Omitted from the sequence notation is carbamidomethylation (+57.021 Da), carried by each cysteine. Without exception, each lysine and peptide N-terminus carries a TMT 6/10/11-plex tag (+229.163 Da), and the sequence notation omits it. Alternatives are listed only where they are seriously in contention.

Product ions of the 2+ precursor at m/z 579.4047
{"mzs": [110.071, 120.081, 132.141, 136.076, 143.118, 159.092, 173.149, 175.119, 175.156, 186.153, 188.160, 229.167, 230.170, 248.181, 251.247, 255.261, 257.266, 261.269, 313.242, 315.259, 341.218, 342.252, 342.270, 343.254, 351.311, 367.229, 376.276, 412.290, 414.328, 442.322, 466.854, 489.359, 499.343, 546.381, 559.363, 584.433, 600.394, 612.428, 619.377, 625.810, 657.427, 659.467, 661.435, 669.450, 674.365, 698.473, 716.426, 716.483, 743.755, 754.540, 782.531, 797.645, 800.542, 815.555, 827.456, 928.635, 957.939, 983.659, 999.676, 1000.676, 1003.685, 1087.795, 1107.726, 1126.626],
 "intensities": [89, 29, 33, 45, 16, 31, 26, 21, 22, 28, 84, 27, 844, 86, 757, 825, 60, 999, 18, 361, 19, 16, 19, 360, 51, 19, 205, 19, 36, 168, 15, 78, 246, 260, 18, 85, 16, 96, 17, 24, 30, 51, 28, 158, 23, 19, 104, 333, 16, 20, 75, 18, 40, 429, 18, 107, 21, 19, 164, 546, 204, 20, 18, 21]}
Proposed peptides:
1. IVGIGLK [secure, 99%]
PTMs: only the fixed ones
Theoretical neutral mass: 1156.7949 Da
Backbone bonds with an ion: 6 of 6
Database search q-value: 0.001
Source protein: G8 domain-containing protein (MGAL_10B015038, A0A8B6BGH7)
Location: 217-223
Species: Mytilus galloprovincialis
Neutral mass: 1156.795 Da
Assigned peaks: cleaved tag at 230.17; a1 at 315.26; int(GIGL) at 341.22; b1 at 343.25; y1 at 376.28; a2 at 414.33; b2 at 442.32; y2 at 489.36; b3 at 499.34; y3 at 546.38; a4 at 584.43; b4 at 612.43; y4 at 659.47; b5 at 669.45; y5 at 716.48; a6 at 754.54; b6 at 782.53; y6 at 815.56

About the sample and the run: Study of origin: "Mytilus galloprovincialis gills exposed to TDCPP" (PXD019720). Sample origin: Mytilus galloprovincialis. Sample conditions: run type: fraction series; material: gills; mixed conditions: control, solvent control (acetone) and TDCPP 10 µg/L at 7 and 28 days; extract: high pH reversed-phase peptide fraction; fraction: fraction 8. The proteins had been digested by trypsin. Analysis was carried out on LTQ Orbitrap Elite.